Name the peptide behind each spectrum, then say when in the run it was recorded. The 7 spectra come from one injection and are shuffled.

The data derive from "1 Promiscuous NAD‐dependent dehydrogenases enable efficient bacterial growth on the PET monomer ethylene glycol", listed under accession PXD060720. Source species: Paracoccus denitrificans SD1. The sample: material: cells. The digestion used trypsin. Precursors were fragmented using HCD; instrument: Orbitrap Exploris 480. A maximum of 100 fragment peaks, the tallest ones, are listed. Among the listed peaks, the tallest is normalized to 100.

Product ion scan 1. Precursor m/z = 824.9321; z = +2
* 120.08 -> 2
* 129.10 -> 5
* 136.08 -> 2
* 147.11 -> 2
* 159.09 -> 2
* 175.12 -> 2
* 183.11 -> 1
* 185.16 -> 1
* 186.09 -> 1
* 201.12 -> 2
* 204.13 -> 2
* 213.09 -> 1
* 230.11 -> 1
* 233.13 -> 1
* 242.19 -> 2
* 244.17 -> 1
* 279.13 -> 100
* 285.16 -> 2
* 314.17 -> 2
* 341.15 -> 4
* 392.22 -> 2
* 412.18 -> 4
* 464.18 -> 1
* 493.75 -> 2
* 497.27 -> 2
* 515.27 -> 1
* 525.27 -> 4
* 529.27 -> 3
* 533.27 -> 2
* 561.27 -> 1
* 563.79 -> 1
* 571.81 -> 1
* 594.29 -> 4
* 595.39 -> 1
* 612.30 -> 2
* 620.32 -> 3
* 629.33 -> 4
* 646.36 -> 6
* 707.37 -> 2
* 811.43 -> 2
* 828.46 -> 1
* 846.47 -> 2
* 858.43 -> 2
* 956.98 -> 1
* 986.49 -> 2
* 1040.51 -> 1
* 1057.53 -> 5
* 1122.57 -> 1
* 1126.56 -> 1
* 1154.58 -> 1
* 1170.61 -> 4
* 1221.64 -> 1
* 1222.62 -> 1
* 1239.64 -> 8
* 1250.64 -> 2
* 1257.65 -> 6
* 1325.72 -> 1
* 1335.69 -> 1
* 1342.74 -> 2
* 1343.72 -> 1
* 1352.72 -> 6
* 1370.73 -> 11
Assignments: 279.13: y2, 392.22: y3, 242.19: b2, 646.36: b5, 858.43: b7, 986.49: b8, 493.75: b8^2, 1057.53: b9, 529.27: b9^2, 1170.61: b10, 1257.65: b11, 629.33: b11^2, 1370.73: b12, 1040.51: b9-NH3, 1239.64: b11-H2O, 620.32: b11-H2O^2, 1352.72: b12-H2O, 1342.74: a12, 183.11: internal-IS-H2O, 201.12: internal-IS, 213.09: internal-PD, 341.15: internal-PDQ, 412.18: internal-PDQA, 525.27: internal-PDQAI, 533.27: internal-KEQF, 612.30: internal-PDQAIS, 120.08: imm F, 136.08: imm Y
First choice: LKEQFPDQAISIPY
Probability correct: 0.99
Elution time: 74.8 minutes

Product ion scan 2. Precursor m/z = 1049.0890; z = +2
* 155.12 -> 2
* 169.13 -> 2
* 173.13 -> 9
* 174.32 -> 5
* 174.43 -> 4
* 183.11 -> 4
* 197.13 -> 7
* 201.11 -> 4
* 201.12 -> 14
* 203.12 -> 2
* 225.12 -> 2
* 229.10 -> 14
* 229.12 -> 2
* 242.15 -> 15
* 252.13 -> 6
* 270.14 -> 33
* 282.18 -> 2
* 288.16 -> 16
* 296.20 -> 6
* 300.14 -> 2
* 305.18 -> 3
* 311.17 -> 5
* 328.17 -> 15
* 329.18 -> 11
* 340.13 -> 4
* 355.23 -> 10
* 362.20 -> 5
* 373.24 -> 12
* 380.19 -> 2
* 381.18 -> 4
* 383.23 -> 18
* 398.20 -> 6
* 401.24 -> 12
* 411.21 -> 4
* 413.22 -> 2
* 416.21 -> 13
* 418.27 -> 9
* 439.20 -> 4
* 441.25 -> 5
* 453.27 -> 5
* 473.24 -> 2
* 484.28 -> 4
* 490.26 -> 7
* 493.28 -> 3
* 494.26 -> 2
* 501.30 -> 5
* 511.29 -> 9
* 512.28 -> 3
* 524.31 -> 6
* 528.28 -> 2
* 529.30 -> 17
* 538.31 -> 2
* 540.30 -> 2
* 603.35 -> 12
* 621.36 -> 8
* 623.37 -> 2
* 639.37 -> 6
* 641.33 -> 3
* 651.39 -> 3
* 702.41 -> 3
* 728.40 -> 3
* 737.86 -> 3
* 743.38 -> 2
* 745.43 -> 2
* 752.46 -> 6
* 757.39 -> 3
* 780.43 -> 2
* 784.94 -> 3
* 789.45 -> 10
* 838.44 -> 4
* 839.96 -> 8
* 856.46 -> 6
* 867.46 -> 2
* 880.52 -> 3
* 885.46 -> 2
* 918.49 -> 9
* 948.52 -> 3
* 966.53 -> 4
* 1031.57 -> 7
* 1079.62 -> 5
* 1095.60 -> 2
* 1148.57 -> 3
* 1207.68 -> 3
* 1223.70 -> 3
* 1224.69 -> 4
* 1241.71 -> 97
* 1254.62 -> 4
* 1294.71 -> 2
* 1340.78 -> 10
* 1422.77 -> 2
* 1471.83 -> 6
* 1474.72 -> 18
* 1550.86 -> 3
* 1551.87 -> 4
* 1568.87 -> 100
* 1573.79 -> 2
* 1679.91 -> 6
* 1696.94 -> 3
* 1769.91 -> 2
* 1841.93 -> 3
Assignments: 362.20: y3, 490.26: y4, 603.35: y5, 702.41: y6, 789.45: y7, 918.49: y8, 1031.57: y9, 1241.71: y11, 621.36: y11^2, 1340.78: y12, 1471.83: y13, 1568.87: y14, 784.94: y14^2, 1696.94: y15, 201.12: b2, 288.16: b3, 401.24: b4, 529.30: b5, 757.39: b7, 856.46: b8, 473.24: y4-NH3, 1223.70: y11-H2O, 1224.69: y11-NH3, 1550.86: y14-H2O, 1679.91: y15-NH3, 839.96: y15-H2O^2, 183.11: b2-H2O, 270.14: b3-H2O, 383.23: b4-H2O, 511.29: b5-H2O, 173.13: a2, 373.24: a4, 501.30: a5, 169.13: internal-VP-CO, 197.13: internal-VP, 201.11: internal-PM-CO, 229.10: internal-PM, 242.15: internal-LQ, 311.17: internal-SLQ-H2O, 328.17: internal-PMV, 329.18: internal-SLQ, 416.21: internal-SSLQ, 441.25: internal-MVPL, 453.27: internal-PLLE, 538.31: internal-PMVPL, 540.30: internal-PLLES, 639.37: internal-PLLESV, 651.39: internal-PMVPLL, 1551.87: y14-H2O isotope
First choice: LSSLQPMVPLLESVIQSQK
Probability correct: 0.99
Elution time: 108.5 minutes

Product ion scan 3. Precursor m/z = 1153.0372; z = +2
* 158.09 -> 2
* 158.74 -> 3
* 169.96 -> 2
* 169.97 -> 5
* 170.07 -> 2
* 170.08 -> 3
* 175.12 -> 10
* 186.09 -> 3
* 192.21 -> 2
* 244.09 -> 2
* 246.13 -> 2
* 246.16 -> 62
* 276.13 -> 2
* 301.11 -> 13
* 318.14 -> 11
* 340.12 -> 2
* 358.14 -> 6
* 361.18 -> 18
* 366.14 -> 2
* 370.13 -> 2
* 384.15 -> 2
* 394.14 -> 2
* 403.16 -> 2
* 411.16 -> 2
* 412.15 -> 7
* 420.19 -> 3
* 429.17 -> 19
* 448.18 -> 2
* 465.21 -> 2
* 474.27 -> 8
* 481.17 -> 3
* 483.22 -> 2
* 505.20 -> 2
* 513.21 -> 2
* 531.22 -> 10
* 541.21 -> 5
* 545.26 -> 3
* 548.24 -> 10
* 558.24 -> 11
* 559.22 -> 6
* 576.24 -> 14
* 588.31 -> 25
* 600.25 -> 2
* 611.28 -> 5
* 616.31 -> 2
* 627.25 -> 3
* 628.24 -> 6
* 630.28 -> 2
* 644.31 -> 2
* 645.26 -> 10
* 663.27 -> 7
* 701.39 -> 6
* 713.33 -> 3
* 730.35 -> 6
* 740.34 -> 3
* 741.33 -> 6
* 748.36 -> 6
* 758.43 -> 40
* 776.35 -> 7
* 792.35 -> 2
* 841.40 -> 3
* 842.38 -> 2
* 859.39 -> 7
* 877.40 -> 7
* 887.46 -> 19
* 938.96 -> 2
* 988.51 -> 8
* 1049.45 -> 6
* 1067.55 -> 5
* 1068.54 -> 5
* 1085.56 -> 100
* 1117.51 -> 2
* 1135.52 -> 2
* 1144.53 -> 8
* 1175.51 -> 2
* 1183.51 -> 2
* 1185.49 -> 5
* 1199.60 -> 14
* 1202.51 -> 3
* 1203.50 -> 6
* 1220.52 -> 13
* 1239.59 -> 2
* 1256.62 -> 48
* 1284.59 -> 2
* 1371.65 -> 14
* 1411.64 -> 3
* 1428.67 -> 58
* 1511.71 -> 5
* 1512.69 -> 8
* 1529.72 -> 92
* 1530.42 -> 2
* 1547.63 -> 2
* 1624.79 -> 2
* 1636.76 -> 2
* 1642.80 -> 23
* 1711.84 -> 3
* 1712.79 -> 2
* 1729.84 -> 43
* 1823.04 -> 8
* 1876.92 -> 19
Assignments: 175.12: y1, 246.16: y2, 361.18: y3, 474.27: y4, 588.31: y5, 701.39: y6, 887.46: y8, 988.51: y9, 1085.56: y10, 1199.60: y11, 1256.62: y12, 1371.65: y13, 1428.67: y14, 1529.72: y15, 1642.80: y16, 1729.84: y17, 1876.92: y18, 938.96: y18^2, 1117.51: y22^2, 244.09: b3, 301.11: b4, 429.17: b5, 576.24: b6, 663.27: b7, 776.35: b8, 877.40: b9, 1049.45: b11, 1220.52: b13, 158.09: y1-NH3, 1067.55: y10-H2O, 1068.54: y10-NH3, 1239.59: y12-NH3, 1411.64: y14-NH3, 1511.71: y15-H2O, 1512.69: y15-NH3, 1624.79: y16-H2O, 1711.84: y17-H2O, 411.16: b5-H2O, 412.15: b5-NH3, 558.24: b6-H2O, 645.26: b7-H2O, 859.39: b9-H2O, 1202.51: b13-H2O, 1203.50: b13-NH3, 548.24: a6, 748.36: a8, 1144.53: parent-NH3^2, 186.09: internal-GQ, 276.13: internal-QF, 358.14: internal-GN(+0.98)GQ, 384.15: internal-DGNP, 420.19: internal-GQFS, 448.18: internal-N(+0.98)GQF
First choice: AGN(+0.98)GQFSITGDGNPTEGLNLDAR
Probability correct: 0.95
Elution time: 66.5 minutes

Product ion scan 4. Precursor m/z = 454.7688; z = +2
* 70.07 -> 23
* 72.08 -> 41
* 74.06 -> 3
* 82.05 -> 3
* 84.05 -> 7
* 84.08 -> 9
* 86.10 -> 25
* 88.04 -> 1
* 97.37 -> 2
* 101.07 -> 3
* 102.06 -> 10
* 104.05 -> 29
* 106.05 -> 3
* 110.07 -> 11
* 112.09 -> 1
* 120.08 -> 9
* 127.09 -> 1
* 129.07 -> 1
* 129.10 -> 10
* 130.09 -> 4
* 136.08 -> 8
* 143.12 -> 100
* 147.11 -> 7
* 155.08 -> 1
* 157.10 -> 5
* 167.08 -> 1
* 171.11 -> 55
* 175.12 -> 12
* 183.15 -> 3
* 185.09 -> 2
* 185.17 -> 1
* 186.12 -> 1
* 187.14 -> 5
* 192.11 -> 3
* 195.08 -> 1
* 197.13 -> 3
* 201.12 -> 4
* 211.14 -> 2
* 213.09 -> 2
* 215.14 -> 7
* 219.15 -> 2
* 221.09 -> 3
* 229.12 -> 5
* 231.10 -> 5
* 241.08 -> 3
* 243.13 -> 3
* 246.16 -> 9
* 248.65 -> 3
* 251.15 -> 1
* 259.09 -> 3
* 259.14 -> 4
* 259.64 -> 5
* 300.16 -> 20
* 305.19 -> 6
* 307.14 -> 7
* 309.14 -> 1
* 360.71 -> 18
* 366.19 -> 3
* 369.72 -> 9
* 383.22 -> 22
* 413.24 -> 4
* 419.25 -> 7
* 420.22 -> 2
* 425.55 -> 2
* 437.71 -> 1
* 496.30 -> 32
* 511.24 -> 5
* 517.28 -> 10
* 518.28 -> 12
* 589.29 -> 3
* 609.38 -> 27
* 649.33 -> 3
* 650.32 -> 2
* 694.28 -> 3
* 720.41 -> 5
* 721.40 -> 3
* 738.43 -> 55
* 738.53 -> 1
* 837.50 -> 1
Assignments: 175.12: y1, 246.16: y2, 383.22: y3, 496.30: y4, 248.65: y4^2, 609.38: y5, 305.19: y5^2, 738.43: y6, 369.72: y6^2, 837.50: y7, 419.25: y7^2, 171.11: b2, 300.16: b3, 413.24: b4, 366.19: y3-NH3, 720.41: y6-H2O, 721.40: y6-NH3, 360.71: y6-H2O^2, 143.12: a2, 201.12: internal-VE-CO, 215.14: internal-EI-CO, 229.12: internal-VE, 243.13: internal-EI, 251.15: internal-LH, 72.08: imm V, 84.05: imm E-H2O, 86.10: imm L/I, 102.06: imm E, 110.07: imm H, 112.09: imm R-NH3
First choice: AVEILHAR
Probability correct: 0.99
Elution time: 28.2 minutes

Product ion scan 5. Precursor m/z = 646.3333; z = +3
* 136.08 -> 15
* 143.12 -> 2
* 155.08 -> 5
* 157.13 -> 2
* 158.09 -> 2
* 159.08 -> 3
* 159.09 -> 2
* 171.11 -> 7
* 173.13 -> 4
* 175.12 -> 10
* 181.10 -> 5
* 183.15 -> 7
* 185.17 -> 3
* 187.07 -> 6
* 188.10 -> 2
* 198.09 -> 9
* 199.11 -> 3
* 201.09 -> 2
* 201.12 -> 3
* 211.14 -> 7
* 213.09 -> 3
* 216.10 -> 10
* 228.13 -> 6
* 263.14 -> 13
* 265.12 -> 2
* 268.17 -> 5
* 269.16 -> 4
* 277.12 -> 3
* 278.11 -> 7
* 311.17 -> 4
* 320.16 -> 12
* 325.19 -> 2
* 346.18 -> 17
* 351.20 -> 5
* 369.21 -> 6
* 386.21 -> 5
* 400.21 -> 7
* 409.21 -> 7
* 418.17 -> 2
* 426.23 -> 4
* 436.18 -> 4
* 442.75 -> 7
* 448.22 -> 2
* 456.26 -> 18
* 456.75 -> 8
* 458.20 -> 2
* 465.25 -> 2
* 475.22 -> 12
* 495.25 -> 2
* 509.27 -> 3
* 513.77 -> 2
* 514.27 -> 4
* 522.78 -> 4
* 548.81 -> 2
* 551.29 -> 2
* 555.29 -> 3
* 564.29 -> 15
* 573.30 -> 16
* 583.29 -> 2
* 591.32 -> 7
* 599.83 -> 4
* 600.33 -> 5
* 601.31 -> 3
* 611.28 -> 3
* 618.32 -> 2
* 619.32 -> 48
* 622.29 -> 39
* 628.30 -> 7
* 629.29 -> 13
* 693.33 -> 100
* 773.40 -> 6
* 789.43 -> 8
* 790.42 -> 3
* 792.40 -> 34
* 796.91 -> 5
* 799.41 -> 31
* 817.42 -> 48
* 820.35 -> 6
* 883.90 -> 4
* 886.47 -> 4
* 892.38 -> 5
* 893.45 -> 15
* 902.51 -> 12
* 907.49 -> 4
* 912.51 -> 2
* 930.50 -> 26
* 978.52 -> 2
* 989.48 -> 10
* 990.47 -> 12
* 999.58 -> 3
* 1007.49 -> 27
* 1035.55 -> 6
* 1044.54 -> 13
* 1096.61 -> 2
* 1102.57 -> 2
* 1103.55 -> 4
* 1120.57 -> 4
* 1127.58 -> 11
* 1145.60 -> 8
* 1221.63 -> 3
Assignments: 175.12: y1, 346.18: y3, 475.22: y4, 622.29: y5, 693.33: y6, 792.40: y7, 893.45: y8, 1007.49: y9, 1120.57: y10, 1221.63: y11, 456.26: b4, 619.32: b5, 817.42: b7, 409.21: b7^2, 930.50: b8, 1044.54: b9, 522.78: b9^2, 1145.60: b10, 573.30: b10^2, 158.09: y1-NH3, 458.20: y4-NH3, 989.48: y9-H2O, 990.47: y9-NH3, 495.25: y9-H2O^2, 1102.57: y10-H2O, 1103.55: y10-NH3, 601.31: b5-H2O, 799.41: b7-H2O, 400.21: b7-H2O^2, 456.75: b8-H2O^2, 513.77: b9-H2O^2, 514.27: b9-NH3^2, 1127.58: b10-H2O, 564.29: b10-H2O^2, 591.32: a5, 789.43: a7, 902.51: a8, 143.12: internal-VA-CO, 159.08: internal-EG-CO, 171.11: internal-VA, 173.13: internal-TV-CO, 181.10: internal-PT-H2O, 187.07: internal-EG, 188.10: internal-NT-CO, 198.09: internal-NT-H2O, 199.11: internal-PT, 201.09: internal-AE, 201.12: internal-TV, 216.10: internal-NT, 228.13: internal-IN, 277.12: internal-FE, 426.23: internal-PTIN, 136.08: imm Y
First choice: RVAEYPTINTVAFEGNR
Probability correct: 0.99
Elution time: 54.6 minutes

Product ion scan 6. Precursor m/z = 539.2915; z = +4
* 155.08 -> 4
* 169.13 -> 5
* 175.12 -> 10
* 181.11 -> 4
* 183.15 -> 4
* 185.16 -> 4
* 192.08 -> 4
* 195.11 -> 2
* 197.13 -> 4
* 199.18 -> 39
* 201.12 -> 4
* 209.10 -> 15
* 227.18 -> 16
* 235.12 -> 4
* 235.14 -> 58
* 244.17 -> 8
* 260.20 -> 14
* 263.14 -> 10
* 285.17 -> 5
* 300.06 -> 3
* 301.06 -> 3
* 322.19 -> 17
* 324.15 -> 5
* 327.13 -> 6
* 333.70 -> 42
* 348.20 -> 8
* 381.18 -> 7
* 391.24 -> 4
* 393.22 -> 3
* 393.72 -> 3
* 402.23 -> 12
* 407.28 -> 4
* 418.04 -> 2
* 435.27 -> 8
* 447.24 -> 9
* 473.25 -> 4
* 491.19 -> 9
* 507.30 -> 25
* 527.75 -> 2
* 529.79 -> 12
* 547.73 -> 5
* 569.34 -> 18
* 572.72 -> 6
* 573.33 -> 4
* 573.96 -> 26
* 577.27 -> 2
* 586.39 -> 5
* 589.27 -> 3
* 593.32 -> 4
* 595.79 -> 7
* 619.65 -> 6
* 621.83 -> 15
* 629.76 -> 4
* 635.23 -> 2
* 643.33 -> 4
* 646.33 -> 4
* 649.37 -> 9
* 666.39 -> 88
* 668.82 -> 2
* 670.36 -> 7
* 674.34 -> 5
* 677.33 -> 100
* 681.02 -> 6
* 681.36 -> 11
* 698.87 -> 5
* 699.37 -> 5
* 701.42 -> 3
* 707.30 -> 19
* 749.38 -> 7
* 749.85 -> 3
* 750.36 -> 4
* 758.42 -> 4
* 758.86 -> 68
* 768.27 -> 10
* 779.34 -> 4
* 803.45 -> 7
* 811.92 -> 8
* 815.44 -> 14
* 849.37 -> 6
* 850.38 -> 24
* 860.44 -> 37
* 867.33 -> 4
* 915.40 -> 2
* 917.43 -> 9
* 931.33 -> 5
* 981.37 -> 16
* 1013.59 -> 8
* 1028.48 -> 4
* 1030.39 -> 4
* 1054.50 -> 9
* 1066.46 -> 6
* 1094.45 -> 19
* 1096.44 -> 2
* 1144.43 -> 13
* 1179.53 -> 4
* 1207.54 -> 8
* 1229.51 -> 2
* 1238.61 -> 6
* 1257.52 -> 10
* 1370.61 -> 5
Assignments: 175.12: y1, 569.34: y5, 285.17: y5^2, 666.39: y6, 333.70: y6^2, 803.45: y7, 402.23: y7^2, 1013.59: y9, 507.30: y9^2, 593.32: y11^2, 621.83: y12^2, 670.36: y13^2, 447.24: y13^3, 698.87: y14^2, 811.92: y16^2, 860.44: y17^2, 573.96: y17^3, 619.65: y18^3, 643.33: y19^3, 681.02: y20^3, 227.18: b2, 435.27: b4, 758.42: b7, 815.44: b8, 1238.61: b13, 649.37: y6-NH3, 393.22: y7-H2O^2, 199.18: a2, 407.28: a4, 322.19: internal-LAH, 324.15: internal-PPE, 327.13: internal-PGGD, 348.20: internal-PLH, 381.18: internal-PPEG, 393.72: y7-H2O^2 isotope, 681.36: y20^3 isotope, 699.37: y14^2 isotope
First choice: ILAHPPEGPGGDPLHPPVTPR
Probability correct: 0.99
Elution time: 47.9 minutes

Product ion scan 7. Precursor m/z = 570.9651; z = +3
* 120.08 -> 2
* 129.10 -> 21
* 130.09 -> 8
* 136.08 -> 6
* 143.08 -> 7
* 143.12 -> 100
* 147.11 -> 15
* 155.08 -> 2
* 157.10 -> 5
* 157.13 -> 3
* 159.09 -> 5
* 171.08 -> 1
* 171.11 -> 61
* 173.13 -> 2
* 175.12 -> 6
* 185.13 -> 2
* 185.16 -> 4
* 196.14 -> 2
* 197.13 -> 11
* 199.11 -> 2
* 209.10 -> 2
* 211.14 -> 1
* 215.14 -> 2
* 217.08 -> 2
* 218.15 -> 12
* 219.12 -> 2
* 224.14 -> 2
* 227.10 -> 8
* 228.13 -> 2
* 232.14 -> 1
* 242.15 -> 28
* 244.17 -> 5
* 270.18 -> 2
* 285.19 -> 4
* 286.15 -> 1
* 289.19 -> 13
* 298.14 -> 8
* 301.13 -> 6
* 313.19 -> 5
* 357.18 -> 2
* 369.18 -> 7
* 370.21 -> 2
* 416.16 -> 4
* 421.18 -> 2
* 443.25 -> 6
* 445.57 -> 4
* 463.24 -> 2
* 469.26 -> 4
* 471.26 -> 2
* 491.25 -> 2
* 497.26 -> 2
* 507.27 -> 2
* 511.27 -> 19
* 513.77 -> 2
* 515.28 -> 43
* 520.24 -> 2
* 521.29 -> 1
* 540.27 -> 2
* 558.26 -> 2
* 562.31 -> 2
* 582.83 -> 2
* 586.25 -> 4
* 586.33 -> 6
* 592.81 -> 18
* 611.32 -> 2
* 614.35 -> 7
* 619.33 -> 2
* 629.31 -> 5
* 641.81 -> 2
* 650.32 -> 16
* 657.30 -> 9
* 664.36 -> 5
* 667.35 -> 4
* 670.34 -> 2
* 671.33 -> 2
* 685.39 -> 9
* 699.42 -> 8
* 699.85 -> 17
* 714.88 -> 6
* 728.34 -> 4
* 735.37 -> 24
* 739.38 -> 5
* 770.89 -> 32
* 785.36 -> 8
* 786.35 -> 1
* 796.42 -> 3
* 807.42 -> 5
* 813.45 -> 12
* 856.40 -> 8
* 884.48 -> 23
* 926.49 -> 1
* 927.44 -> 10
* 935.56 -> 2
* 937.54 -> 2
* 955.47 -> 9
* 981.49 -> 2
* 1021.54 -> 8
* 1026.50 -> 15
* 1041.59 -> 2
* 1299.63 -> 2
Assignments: 147.11: y1, 218.15: y2, 289.19: y3, 515.28: y5, 614.35: y6, 685.39: y7, 813.45: y8, 884.48: y9, 1021.54: y10, 511.27: y10^2, 592.81: y11^2, 1299.63: y12, 650.32: y12^2, 699.85: y13^2, 735.37: y14^2, 770.89: y15^2, 171.11: b2, 242.15: b3, 313.19: b4, 1026.50: b10, 129.10: y1-H2O, 130.09: y1-NH3, 796.42: y8-NH3, 641.81: y12-NH3^2, 224.14: b3-H2O, 143.12: a2, 285.19: a4, 143.08: internal-AA, 157.13: internal-LA-CO, 185.13: internal-LA, 197.13: internal-VP, 199.11: internal-PE-CO, 209.10: internal-HA, 227.10: internal-PE, 298.14: internal-PEA, 301.13: internal-YH, 357.18: internal-AAVD, 369.18: internal-PEAA, 416.16: internal-DYH, 136.08: imm Y
First choice: GLAAVDYHAQAVPEAAK
Probability correct: 0.99
Elution time: 37.9 minutes